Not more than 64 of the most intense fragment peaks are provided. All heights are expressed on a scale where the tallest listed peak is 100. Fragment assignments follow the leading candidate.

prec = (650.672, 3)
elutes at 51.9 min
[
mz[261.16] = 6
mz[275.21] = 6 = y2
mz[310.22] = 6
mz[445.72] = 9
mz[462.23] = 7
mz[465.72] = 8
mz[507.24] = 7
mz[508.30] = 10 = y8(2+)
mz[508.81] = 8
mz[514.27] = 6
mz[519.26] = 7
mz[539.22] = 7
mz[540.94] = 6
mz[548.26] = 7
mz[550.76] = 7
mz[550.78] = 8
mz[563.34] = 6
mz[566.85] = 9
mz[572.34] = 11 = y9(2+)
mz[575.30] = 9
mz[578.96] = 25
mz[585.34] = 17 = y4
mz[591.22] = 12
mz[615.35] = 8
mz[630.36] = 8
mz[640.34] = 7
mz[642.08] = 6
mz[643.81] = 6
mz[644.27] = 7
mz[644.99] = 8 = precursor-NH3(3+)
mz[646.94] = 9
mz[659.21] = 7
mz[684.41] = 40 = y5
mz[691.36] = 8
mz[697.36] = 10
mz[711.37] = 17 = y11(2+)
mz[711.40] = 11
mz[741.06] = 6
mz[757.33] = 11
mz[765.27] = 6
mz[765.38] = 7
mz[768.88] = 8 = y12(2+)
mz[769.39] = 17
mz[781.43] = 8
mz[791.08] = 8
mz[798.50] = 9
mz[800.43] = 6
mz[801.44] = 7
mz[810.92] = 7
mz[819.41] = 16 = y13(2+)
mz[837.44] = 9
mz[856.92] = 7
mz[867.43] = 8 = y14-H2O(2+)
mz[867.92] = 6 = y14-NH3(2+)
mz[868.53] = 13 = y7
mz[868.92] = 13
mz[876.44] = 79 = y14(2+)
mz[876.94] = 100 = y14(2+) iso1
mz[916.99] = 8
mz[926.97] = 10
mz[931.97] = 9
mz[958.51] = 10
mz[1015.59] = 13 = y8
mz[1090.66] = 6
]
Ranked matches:
1. VVNTDYN(deam)QFAIVYFKK, 65%
2. VVNTDYNQ(deam)FAIVYFKK, 30%
The site of the modification is ambiguous.
Protein: Lipocalin 2 (LCN2, E1B6Z6); Precursor neutral mass: 1948.994 Da

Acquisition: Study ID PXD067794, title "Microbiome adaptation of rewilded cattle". Organism of origin: Bos taurus. Sample conditions: material: feces; setting: rewilded free-ranging herd, forest and coastal foraging; extract: microbial cell protein, in-gel tryptic digest. Protease used: trypsin. For these measurements the instrument was timsTOF Pro.